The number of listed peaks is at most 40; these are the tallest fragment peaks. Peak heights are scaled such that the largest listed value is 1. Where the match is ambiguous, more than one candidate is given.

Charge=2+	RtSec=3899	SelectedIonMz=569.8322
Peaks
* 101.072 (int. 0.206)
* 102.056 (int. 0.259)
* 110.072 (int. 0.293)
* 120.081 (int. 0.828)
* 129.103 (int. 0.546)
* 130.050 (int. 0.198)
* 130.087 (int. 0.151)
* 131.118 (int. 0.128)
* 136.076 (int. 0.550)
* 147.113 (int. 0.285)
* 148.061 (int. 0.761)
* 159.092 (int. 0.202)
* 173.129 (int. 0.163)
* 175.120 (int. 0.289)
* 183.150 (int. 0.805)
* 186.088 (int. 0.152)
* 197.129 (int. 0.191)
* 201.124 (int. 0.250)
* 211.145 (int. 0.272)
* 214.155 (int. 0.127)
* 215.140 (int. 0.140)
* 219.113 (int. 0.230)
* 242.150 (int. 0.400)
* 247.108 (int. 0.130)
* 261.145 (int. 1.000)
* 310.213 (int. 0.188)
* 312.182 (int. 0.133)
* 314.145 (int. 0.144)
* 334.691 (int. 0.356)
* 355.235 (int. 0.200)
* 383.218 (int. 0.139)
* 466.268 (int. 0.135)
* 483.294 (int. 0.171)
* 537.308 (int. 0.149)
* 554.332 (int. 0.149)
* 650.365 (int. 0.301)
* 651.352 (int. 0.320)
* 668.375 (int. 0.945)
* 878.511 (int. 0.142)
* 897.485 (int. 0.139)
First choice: QLLQANPILE (probable, 85%); alternatively QIIQANPLLE (unlikely, 15%)
Elemental formula: C51H87N13O16; Calculated monoisotopic mass: 1137.6394 Da; Mass error: +9.2 ppm; Bonds covered: 7 of 9; Order taken from the database: Q1-L2, P7-I8
Marked peaks (first sequence):
y1: 148.061
y2: 261.145
b2: 242.150
b3: 355.235
b4: 483.294
b5: 554.332
b6: 668.375
b8: 878.511
y1-H2O: 130.050
b4-NH3: 466.268
b5-NH3: 537.308
b6-H2O: 650.365
b6-NH3: 651.352
a1: 101.072
a2: 214.155
int PI-CO: 183.150
int AN: 186.088
int PI: 211.145
int QAN: 314.145
immonium E: 102.056

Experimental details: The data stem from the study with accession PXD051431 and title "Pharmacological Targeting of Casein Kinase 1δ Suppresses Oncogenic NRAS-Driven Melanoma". The sample derives from Homo sapiens. Sample details: strain: SK-MEL-103; material: cells; treatment: bait: FLAG-S-NRAS Q61R; extract: tandem affinity purification (anti-FLAG then S-protein). For digestion, trypsin was used. Data were collected with HCD fragmentation on Q Exactive.